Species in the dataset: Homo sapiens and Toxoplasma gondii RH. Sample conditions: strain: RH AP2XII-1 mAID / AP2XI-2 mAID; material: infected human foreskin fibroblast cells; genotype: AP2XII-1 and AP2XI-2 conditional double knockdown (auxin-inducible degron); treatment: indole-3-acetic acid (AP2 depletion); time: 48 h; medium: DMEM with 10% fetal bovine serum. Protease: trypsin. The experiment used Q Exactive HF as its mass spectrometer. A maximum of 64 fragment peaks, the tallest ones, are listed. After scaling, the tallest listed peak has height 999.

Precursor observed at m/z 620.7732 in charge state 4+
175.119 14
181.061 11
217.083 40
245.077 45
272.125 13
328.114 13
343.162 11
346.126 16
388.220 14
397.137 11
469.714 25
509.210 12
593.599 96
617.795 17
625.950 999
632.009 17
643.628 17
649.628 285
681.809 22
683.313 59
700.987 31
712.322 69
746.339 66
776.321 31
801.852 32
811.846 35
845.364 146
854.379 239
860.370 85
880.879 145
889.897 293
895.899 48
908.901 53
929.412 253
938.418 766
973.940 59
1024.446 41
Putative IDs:
#1 DETSTAPASEEETREEEERER (prob. 99%)
Mods: none
Formula: C96H154N30O47
Bonds covered: 11 of 20
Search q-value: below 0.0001
Marked peaks: 175.119 [y1], 217.083 [a2], 245.077 [b2], 328.114 [b3-H2O], 346.126 [b3], 593.599 [y14 3+], 625.950 [y15 3+], 649.628 [y16 3+], 681.809 [y10 2+], 683.313 [y17 3+], 712.322 [y18 3+], 746.339 [y11 2+], 801.852 [y12-H2O 2+], 845.364 [y13-H2O 2+], 854.379 [y13 2+], 860.370 [b9], 880.879 [y14-H2O 2+], 889.897 [y14 2+], 929.412 [y15-H2O 2+], 938.418 [y15 2+], 973.940 [y16 2+]